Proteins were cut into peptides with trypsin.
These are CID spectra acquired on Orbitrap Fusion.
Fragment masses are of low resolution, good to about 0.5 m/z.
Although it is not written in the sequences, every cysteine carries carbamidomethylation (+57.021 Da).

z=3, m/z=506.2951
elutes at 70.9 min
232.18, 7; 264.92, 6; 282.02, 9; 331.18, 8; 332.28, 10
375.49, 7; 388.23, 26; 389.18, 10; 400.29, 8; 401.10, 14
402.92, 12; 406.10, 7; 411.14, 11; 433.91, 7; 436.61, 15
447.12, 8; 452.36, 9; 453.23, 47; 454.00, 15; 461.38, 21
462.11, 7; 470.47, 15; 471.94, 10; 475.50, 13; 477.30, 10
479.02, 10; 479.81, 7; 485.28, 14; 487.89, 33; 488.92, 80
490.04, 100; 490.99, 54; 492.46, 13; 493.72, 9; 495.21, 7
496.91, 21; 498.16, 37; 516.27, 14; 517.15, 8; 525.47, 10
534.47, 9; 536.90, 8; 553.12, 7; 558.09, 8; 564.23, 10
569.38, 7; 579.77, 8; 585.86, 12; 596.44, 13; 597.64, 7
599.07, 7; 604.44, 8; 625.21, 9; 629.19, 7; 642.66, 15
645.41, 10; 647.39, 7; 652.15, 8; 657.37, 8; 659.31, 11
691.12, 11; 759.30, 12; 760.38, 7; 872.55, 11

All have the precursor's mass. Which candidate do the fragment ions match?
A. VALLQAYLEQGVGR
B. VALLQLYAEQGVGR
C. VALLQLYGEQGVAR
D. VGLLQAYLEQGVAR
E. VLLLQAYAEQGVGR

VALLQAYLEQGVGR, choice A. Series b and y, matched ions: 11 for A, 8 for B, 3 for C, 1 for D and 8 for E.

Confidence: 0.99
Peak identities: [(487.89, "y9-H2O 2+"), (388.23, "y4"), (461.38, "y8 2+"), (496.91, "y9 2+"), (516.27, "y5"), (596.44, "b6"), (492.46, "b9-H2O 2+"), (872.55, "b8"), (525.47, "b5"), (645.41, "y6"), (389.18, "y4 M+1"), (331.18, "y3"), (232.18, "y2")]